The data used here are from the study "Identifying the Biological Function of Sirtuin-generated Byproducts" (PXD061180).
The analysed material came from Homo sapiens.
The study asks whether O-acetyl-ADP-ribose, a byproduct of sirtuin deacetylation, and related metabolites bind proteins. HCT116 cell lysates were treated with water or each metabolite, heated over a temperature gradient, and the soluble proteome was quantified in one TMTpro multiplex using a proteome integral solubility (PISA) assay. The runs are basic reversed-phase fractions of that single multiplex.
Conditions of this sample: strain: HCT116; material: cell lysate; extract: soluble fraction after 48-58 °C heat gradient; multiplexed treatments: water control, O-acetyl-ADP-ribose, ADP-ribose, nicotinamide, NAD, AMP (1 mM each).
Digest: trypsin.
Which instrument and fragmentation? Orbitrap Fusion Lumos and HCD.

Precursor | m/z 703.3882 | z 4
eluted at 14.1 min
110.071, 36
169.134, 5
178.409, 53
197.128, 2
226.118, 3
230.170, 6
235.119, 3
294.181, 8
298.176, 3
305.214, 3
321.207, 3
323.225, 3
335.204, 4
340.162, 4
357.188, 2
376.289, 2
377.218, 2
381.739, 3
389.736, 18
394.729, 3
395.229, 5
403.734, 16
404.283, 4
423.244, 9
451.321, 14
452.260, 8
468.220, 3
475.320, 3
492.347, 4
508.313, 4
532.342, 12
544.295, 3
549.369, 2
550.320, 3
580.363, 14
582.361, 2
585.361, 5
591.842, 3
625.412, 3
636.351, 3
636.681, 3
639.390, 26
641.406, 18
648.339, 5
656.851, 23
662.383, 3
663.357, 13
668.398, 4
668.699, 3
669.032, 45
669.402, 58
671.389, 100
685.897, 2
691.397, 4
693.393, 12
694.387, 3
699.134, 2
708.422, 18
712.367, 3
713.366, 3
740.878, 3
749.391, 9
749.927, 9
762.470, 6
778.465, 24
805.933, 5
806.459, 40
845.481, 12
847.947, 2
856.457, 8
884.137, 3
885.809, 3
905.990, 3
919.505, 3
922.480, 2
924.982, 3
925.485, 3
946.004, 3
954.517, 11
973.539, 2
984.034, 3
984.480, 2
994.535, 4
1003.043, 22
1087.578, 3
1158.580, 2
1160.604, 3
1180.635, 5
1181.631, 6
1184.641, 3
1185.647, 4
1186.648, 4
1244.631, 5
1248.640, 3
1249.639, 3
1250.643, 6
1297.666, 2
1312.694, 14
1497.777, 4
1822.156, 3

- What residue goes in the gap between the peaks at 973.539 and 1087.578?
  With a residue mass of 114.043, asparagine (N) matches the gap of 114.039.

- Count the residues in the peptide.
  Residue count: 20.

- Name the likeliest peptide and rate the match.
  {"(tmtpro)-GLGHHPPVTIGQPQNQHQEK(tmtpro)": "99%"}

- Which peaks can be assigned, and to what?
  y1 +K(tmtpro)	451.321
y2 +E	580.363
y3 +Q	708.422
y4 +H	845.481
y4++	423.244
y5 +Q	973.539
y6 +N	1087.578
y6++	544.295
y8 +PQ	1312.694
y8++	656.851
y10 +GQ	1497.777
y10++	749.391
y11++ +I	805.933
y12++ +T	856.457
y13++ +V	905.990
y14++ +P	954.517
y14+++	636.681
y15++ +P	1003.043
y15+++	669.032
b2 +(tmtpro)-GL	475.320
b3 +G	532.342
b4 +H	669.402
b4++	335.204
b5 +H	806.459
b5++	403.734
b6++ +P	452.260
b8++ +PV	550.320
b11++ +TIG	685.897
b12++ +Q	749.927
b15++ +PQN	919.505
y3-NH3	691.397
y8-NH3++	648.339
y9-NH3++	712.367
y10-NH3++	740.878
y12-NH3++	847.947
y14-NH3++	946.004
y15-NH3++	994.535
b5-H2O++	394.729
b9-H2O++	591.842
a4	641.406
a5	778.465
precursor-NH3++++	699.134
PV-CO internal	169.134
PV internal	197.128
QP internal	226.118
HP internal	235.119
PPV internal	294.181
PVT internal	298.176
PQN internal	340.162
PPVT internal	395.229
QPQN internal	468.220
PPVTI internal	508.313
imm. H	110.071
whole tag	305.214

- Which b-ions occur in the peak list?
  b2, b3, b4, b5, b6, b8, b11, b12 and b15.